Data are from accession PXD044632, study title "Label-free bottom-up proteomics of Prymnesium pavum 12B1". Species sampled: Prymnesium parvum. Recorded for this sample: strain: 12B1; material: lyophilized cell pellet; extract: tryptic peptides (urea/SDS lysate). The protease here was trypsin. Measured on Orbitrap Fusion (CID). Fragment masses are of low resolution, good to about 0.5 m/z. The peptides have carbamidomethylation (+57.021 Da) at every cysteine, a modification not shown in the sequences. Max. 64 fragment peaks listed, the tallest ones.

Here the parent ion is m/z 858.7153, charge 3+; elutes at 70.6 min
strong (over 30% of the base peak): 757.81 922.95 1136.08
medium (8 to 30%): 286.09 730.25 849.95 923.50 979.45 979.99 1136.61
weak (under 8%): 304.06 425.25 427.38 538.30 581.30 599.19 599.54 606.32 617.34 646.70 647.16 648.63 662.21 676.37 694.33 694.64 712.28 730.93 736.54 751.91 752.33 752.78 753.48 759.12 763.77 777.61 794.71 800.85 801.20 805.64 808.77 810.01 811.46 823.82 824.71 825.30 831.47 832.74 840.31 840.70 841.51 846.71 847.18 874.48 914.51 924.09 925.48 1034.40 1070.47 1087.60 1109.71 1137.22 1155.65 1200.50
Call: SSEPSELPSGVIVHNDDMATGM[Oxidation]ER [toss-up] / SSEPSELPSGVIVHNDDM[Oxidation]ATGMER [toss-up]
Same sequence; the site is what is uncertain.
From protein: Uncharacterized protein (AB1Y20_018303, A0AB34JRV2)
Organism: Prymnesium parvum
Neutral mass: 2573.124 Da
Assignments under the best match: {"y21+++": 757.81, "y21++ or b22++": 1136.08, "y17++": 922.95, "b7": 730.25, "y18++": 979.45, "b3-H2O or y2-H2O": 286.09, "b6": 617.34, "y20++": 1087.60, "y7": 811.46, "b11": 1070.47, "y10": 1155.65, "b9": 914.51}